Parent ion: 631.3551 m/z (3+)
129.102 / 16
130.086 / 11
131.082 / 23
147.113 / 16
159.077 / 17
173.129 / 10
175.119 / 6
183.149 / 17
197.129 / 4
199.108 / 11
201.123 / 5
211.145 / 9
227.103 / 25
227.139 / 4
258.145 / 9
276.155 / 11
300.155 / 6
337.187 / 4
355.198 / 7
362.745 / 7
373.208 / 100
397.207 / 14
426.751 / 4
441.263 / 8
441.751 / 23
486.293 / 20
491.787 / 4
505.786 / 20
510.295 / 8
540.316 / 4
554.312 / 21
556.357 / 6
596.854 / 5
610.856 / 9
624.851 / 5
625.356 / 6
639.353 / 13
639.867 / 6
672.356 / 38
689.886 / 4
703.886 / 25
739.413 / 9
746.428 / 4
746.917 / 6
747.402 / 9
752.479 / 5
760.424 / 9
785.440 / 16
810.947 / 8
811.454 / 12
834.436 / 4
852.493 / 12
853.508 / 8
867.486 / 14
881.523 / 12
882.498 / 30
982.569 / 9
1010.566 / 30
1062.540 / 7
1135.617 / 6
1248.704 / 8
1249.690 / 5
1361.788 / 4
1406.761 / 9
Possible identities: {"SALKRPVEQ[Deamidated]PLGEIPEK": "99%"}
Mods: deamidation on Q9
Elemental formula: C84H142N22O27
Monoisotopic mass: 1891.0415 Da
Mass error: +1.1 ppm
Matched intensity: 80%
Bonds covered: 12 of 16
Protein match: Gap junction alpha-8 protein (GJA8, P48165)
Location: 234-250
Taxon: Homo sapiens
Annotated peaks: {"129.102": "y1-18", "130.086": "y1-17", "131.082": "a2", "147.113": "y1", "159.077": "b2", "183.149": "internal PL-28", "197.129": "internal PV", "199.108": "internal Q[Deamidated]P-28", "211.145": "internal PL", "227.103": "internal Q[Deamidated]P", "258.145": "y2-18", "276.155": "y2", "300.155": "internal LGE", "355.198": "y3-18", "373.208": "y3", "397.207": "internal Q[Deamidated]PLG", "441.263": "b8^2", "441.751": "y8^2", "486.293": "y4", "505.786": "b9^2", "510.295": "internal PLGEI", "554.312": "b10^2", "556.357": "b5", "610.856": "b11^2", "625.356": "prec-18^3", "672.356": "y6", "703.886": "b13^2", "752.479": "b7", "760.424": "b14^2", "785.440": "y7", "810.947": "y14^2", "811.454": "y14^2 13C", "867.486": "y15^2", "881.523": "b8", "882.498": "y8", "982.569": "a9", "1010.566": "b9", "1406.761": "b13"}

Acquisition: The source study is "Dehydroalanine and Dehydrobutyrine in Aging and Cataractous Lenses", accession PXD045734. In terms of species, the sample is from Homo sapiens. Experimental condition: material: lens fiber cells; extract: urea-insoluble fraction. Enzyme: trypsin. MS2 spectra: HCD, acquired on Q Exactive.